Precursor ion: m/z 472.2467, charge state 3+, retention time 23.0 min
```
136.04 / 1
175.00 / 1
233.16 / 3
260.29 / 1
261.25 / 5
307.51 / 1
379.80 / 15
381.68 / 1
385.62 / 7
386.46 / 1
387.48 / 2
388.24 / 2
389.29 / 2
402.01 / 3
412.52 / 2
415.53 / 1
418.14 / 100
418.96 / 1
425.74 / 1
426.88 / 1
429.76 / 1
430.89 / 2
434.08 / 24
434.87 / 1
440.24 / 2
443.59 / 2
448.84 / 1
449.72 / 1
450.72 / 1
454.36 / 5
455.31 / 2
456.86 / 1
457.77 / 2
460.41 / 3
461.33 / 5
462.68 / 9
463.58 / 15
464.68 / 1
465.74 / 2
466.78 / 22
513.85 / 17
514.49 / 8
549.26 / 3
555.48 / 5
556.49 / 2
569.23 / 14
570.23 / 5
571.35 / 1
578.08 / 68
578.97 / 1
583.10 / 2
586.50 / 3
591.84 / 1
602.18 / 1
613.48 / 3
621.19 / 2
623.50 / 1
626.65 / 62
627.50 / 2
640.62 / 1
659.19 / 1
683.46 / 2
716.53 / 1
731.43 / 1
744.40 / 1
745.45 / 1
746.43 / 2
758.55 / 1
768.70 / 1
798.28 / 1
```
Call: YPQC[Carbamidomethyl]PRPELVR 99%
Modifications: carbamidomethylation on C4 | Formula: C62H99N19O17S | Monoisotopic mass: 1413.7187 Da | Error: -0.3 ppm | Intensity explained: 68% | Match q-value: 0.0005 | Precursor neutral mass: 1413.718 Da
Identified fragments: a(2) at 233.16 | b(2) at 261.25 | y(9)-H2O+++ at 379.80 | b(6)++ at 402.01 | y(10)+++ at 418.14 | y(7)++ at 434.08 | y(8)++ at 513.85 | b(4) at 549.26 | y(9)-H2O++ or y(9)-NH3++ at 569.23 | y(9)++ at 578.08 | y(5) at 613.48 | b(10)++ at 621.19 | y(10)++ at 626.65

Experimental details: Sample conditions: organism: Glycine max (soybean). Proteins were subjected to digestion with trypsin. For these measurements the instrument was LTQ Orbitrap. Fragment m/z values are accurate only to about 0.5.